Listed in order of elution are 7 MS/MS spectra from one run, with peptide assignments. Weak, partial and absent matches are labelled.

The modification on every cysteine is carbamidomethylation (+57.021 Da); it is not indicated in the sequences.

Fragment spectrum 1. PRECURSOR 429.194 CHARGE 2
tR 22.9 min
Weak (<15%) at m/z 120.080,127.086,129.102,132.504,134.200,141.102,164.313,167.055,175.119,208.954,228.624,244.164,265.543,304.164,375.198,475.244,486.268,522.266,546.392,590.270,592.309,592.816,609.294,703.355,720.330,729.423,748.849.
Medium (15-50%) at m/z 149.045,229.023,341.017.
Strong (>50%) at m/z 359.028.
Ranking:
- M(ox)TSFAER	good, 90%
Modifications: oxidation on M1
Bond coverage: 5 of 6
Marked peaks:
* 120.080 = Imm-F
* 175.119 = y_1+
* 304.164 = y_2+
* 375.198 = y_3+
* 522.266 = y_4+
* 609.294 = y_5+

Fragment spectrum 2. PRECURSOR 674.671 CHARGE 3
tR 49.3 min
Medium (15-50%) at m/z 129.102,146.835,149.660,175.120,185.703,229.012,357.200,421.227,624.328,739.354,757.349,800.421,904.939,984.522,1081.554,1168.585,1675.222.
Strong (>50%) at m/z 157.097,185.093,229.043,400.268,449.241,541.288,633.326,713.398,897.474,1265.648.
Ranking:
- MGPSSSPIPSPSPSPTDPKR	good, 90%
Modifications: none
Bond coverage: 9 of 19
Protein's organism: Homo sapiens
Marked peaks:
* 157.097 = internal PS-CO
* 175.120 = y_1+
* 185.093 = internal PS
* 357.200 = y_6++
* 400.268 = y_3+
* 449.241 = y_8++
* 541.288 = y_10++
* 624.328 = y_12-H2O++
* 633.326 = y_12++
* 713.398 = y_6+
* 739.354 = b_8-H2O+
* 757.349 = b_8+
* 800.421 = y_7+
* 897.474 = y_8+
* 984.522 = y_9+
* 1081.554 = y_10+
* 1168.585 = y_11+
* 1265.648 = y_12+

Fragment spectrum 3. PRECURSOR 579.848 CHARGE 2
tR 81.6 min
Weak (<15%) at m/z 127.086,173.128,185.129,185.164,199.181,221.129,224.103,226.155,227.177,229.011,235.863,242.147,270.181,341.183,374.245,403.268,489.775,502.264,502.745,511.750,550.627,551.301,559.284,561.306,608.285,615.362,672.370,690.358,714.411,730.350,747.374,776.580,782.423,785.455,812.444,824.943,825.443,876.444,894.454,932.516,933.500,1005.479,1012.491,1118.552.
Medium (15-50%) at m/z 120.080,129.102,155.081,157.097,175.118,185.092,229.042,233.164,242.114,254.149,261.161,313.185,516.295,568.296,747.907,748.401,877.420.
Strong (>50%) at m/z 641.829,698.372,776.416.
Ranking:
- IIFIIGGPGSGK	good, 90%
Modifications: none
Bond coverage: 5 of 11
Protein's organism: Homo sapiens
Marked peaks:
* 120.080 = Imm-F
* 129.102 = y_1-H2O+
* 199.181 = a_2+
* 227.177 = b_2+
* 374.245 = b_3+
* 502.264 = y_6+
* 559.284 = y_7+
* 672.370 = y_8+
* 785.455 = y_9+
* 932.516 = y_10+
Likely co-fragmented peptide: SPGVLFLQFGEETRR, charge 3, m/z 579.31; its peaks: y_1+ 175.118, b_2+ 185.092, b_3+ 242.114, b_4+ 341.183, y_5+ 690.358, y_6+ 747.374

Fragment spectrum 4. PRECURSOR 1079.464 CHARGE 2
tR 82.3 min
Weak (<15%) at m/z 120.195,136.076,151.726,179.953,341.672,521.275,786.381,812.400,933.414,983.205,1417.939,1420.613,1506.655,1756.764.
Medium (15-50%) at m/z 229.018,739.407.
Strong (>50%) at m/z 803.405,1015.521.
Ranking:
- LCQSYSEDFSENQFFTR	tentative, 60%
Marked peaks:
* 136.076 = Imm-Y
* 812.400 = y_6+
* 1506.655 = y_12+
* 1756.764 = y_14+

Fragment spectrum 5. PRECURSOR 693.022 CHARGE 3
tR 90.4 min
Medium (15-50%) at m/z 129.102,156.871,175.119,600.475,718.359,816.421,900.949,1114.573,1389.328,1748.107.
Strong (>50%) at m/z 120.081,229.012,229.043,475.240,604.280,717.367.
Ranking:
- KFPIEQQDGAFVLEGWGR	good, 90%
Modifications: none
Bond coverage: 6 of 17
Protein's organism: Homo sapiens
Marked peaks:
* 120.081 = Imm-F
* 175.119 = y_1+
* 475.240 = y_4+
* 604.280 = y_5+
* 717.367 = y_6+
* 816.421 = y_7+
* 1114.573 = b_10+

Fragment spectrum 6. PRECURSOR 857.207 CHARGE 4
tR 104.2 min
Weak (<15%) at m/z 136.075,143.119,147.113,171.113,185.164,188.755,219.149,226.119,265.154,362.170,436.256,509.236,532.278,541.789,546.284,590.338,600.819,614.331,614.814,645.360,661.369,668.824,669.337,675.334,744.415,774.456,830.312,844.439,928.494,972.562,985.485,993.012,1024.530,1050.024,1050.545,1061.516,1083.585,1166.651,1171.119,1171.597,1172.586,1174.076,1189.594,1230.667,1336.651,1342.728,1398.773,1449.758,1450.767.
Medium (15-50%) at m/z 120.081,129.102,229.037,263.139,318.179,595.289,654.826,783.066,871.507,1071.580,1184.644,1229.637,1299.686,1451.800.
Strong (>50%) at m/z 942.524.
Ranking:
- VDNFLHTTGITLNKPGFENIELTPLAAICVK	good, 90%
Modifications: only the fixed ones
Bond coverage: 10 of 30
Protein's organism: Homo sapiens
Marked peaks:
* 120.081 = Imm-F
* 129.102 = y_1-H2O+
* 147.113 = y_1+
* 436.256 = y_8++
* 590.338 = y_5+
* 661.369 = y_6+
* 774.456 = y_7+
* 871.507 = y_8+
* 928.494 = b_17++
* 972.562 = y_9+
* 985.485 = b_9+
* 993.012 = b_18++
* 1050.024 = b_19++

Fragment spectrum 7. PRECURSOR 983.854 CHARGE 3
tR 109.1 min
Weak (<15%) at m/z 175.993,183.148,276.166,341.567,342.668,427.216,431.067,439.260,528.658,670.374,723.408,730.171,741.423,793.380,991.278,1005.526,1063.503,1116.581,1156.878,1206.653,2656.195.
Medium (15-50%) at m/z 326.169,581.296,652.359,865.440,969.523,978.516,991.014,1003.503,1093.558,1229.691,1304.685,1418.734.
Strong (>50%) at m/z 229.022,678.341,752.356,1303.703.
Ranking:
- LAASVLDALDPPGPTLDPLDLLPYSETR	good, 90%
Modifications: none
Bond coverage: 11 of 27
Protein's organism: Homo sapiens
Marked peaks:
* 276.166 = y_2+
* 326.169 = internal LDP
* 427.216 = internal PTLD
* 581.296 = internal PGPTLD
* 652.359 = y_11++
* 670.374 = b_7+
* 723.408 = b_8-H2O+
* 741.423 = b_8+
* 752.356 = y_6+
* 865.440 = y_7+
* 969.523 = b_10+
* 978.516 = y_8+
* 991.014 = y_18++
* 1093.558 = y_9+
* 1206.653 = y_10+
* 1303.703 = y_11+
* 1418.734 = b_15+

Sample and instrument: The sample was taken from Homo sapiens. Sarkosyl-insoluble pellets from frontal cortex of Alzheimer's disease brains were analysed by quantitative proteomics to measure amyloid-beta and tau peptides and their modifications. All runs are from AD brains; there is no control group. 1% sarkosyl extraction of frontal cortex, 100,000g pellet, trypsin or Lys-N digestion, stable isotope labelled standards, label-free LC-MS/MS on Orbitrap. Conditions of this sample: material: frontal cortex; clinical group: Alzheimer's disease. The protease used was trypsin. The spectra come from Orbitrap Eclipse, and fragmentation was by HCD.